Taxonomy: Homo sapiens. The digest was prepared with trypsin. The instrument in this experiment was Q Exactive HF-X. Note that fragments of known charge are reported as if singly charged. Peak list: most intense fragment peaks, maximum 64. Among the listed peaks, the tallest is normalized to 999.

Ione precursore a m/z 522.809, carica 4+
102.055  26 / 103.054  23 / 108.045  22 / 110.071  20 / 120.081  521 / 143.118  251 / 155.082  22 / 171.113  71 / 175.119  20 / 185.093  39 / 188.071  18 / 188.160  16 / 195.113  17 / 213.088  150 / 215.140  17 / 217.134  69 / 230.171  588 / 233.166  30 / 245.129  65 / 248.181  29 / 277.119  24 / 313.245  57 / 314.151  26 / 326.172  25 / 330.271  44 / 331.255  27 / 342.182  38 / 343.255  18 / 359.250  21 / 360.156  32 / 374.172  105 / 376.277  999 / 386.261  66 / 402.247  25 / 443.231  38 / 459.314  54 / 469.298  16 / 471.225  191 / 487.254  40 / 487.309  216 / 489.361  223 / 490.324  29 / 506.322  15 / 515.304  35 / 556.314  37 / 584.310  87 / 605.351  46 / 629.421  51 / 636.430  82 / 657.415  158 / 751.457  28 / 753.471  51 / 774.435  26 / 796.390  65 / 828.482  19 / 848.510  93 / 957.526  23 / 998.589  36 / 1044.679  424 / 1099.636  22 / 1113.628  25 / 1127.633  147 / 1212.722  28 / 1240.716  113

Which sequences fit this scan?
GIEK(+229.16)PPFELPDFIK(+229.16) (confidence 99%)

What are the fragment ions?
{"376.277": "y1", "230.171": "cleaved tag", "120.081": "Imm-F", "143.118": "a2", "489.361": "y2", "487.309": "EK(+229.16) internal", "471.225": "PPFE internal", "657.415": "b4", "213.088": "PD internal", "1127.633": "b8", "1240.716": "b9", "374.172": "PFE internal", "848.510": "y5", "584.310": "PPFEL internal", "636.430": "y3", "171.113": "b2", "217.134": "PF-CO internal", "245.129": "PF internal", "459.314": "EK(+229.16)-CO internal", "629.421": "a4", "487.254": "PFEL internal", "185.093": "PD-CO internal", "342.182": "PPF internal", "998.589": "b7", "360.156": "PDF internal", "751.457": "y4", "1212.722": "a9", "102.055": "Imm-E", "326.172": "LPD internal", "277.119": "FE internal", "1099.636": "a8", "359.250": "y1-NH3", "195.113": "PP internal", "469.298": "EK(+229.16)-H2O internal"}

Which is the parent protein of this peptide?
Splicing factor 3B subunit 2 (SF3B2, Q13435), residues 516 to 529.

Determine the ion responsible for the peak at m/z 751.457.
The ion y4 gives the peak at m/z 751.457; it corresponds to the last 4 residues (DFIK), charge 1+.

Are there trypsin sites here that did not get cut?
No.

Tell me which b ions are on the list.
b2, b4, b7, b8 and b9.